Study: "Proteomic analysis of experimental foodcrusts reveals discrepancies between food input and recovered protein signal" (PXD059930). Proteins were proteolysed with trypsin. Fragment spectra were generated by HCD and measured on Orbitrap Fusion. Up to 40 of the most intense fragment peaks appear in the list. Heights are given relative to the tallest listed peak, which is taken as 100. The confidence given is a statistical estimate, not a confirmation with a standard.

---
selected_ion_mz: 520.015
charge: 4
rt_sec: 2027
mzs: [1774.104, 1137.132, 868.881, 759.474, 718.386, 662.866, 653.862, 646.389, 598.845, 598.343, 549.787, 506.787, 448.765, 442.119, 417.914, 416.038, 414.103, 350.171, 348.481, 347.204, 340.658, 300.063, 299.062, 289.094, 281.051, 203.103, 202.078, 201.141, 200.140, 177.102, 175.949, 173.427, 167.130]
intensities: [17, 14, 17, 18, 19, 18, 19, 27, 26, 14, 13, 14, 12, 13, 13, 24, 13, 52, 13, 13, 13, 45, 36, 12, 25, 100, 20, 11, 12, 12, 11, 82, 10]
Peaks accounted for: 646.39 (y5); 759.47 (y6 +L); 448.77 (y7++ +H); 598.34 (y10++ +ALD); 662.87 (y11++ +E); 200.14 (y3-NH3++); 653.86 (y11-H2O++); 718.39 (y12-H2O++)
Match: MKNSYEEALDHLETLKR (prob. 90%)
PTMs: none
Elemental formula: C89H145N25O30S
Calculated mass: 2076.0310 Da
Matched intensity: 18%
Cleavages seen: 5 of 16
Precursor neutral mass: 2076.031 Da